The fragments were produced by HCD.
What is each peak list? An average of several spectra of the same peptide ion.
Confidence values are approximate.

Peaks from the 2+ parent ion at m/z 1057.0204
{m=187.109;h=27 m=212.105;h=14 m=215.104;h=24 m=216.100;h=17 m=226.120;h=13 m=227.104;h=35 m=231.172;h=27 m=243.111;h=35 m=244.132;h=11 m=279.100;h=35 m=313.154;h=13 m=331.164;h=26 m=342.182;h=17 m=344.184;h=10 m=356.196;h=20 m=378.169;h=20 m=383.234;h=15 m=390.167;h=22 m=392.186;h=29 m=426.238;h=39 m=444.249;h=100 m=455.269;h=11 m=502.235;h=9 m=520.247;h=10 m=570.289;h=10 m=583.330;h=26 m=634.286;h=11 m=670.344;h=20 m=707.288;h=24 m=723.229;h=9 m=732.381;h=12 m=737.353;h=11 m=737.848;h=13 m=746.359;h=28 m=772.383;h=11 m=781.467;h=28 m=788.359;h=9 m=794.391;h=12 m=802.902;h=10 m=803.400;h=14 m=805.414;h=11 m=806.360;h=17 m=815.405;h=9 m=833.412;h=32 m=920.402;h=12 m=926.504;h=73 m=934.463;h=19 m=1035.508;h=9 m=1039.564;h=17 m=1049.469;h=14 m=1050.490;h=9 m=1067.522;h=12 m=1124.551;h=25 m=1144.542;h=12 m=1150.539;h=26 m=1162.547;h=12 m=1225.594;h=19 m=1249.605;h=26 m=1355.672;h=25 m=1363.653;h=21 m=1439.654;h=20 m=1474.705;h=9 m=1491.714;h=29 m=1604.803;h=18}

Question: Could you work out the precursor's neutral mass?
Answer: 2112.026 Da, from (m/z − 1.00728) × 2.

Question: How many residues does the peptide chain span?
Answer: Residue count: 18.

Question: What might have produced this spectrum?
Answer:
1) SDKLPEYTTDVNQLYDVL [99%]

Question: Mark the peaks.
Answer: 444.25 is b4 | 426.24 is b4-H2O | 279.10 is internal YD | 243.11 is internal NQ | 227.10 is internal PE | 833.41 is b7 | 1491.71 is b13 | 392.19 is internal LYD | 746.36 is b13++ | 187.11 is internal DV-CO | 231.17 is y2 | 331.16 is b3 | 1150.54 is b10 | 1249.61 is b11 | 707.29 is internal PEYTTD | 215.10 is internal DV | 390.17 is internal PEY | 1363.65 is b12 | 670.34 is b6 | 378.17 is internal YDV | 356.20 is internal NQL | 934.46 is b8 | 1604.80 is b14 | 342.18 is internal VNQ | 803.40 is b14++ isotope | 737.85 is b13-NH3++ | 313.15 is b3-H2O | 794.39 is b14-NH3++ | 737.35 is b13-H2O++ | 455.27 is internal VNQL | 244.13 is internal DK | 805.41 is a7 | 520.25 is internal QLYD | 802.90 is b14++ | 1035.51 is b9 | 1474.71 is b13-NH3 | 815.41 is b7-H2O

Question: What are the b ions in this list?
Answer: b3, b4, b6, b7, b8, b9, b10, b11, b12, b13 and b14.